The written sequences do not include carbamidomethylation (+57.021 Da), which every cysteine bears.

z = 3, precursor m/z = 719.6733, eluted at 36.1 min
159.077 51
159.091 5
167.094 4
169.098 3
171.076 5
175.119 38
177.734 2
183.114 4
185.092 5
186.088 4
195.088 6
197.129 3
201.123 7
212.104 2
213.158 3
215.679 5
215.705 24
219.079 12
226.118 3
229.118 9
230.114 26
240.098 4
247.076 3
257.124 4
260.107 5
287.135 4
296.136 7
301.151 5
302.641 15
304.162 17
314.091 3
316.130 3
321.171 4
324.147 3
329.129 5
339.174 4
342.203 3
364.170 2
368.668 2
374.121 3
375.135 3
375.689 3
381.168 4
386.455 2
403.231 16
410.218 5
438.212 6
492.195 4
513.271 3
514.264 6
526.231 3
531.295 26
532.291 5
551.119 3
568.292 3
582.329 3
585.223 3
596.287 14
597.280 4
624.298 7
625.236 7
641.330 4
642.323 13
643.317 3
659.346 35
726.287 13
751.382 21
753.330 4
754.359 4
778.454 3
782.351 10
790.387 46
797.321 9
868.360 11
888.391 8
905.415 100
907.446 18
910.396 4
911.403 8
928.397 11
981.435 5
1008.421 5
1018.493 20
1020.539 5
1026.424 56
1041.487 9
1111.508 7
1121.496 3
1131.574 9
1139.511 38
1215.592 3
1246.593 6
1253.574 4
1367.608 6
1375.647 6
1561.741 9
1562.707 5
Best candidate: SAAATGHWEDLIDMQQVER
Certainty: 0.99
Error: +1.1 ppm; Matched intensity: 70%; Cleavages seen: 15 of 18; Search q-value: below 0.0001; Species: Echinococcus multilocularis; Observed mass: 2155.998 Da
Fragment assignments:
ion	m/z
y7	905.415
b10	1026.424
b2	159.077
y6	790.387
y1	175.119
b11	1139.511
y5	659.346
y4	531.295
b3	230.114
y8	1018.493
y2	304.162
y3	403.231
b7	596.287
y5-NH3	642.323
int(DM-CO)	219.079
b8	782.351
y12	1561.741
y9	1131.574
int(DL)	229.118
y7-NH3	888.391
b9	911.403
int(TGH)	296.136
int(DL-CO)	201.123
int(GH)	195.088
y4-NH3	514.264
y11	1375.647
y10	1246.593
b13	1367.608
W immonium	159.091
b4	301.151
int(MQ)	260.107
b10-H2O	1008.421
y5-H2O	641.330
y2-NH3	287.135
int(GH-CO)	167.094
int(GHW)	381.168
y5-H2O++	321.171
a8	754.359
int(QQ)	257.124
int(DMQ)	375.135
b11-H2O	1121.496
int(HW)	324.147
int(DM)	247.076
int(DLI)	342.203
int(WE)	316.130
y4-H2O	513.271
b3-H2O	212.104

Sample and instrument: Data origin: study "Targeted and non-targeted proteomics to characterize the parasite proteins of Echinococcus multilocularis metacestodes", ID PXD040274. Sample species: Echinococcus multilocularis. The enzyme used for digestion was trypsin. Acquired with HCD fragmentation.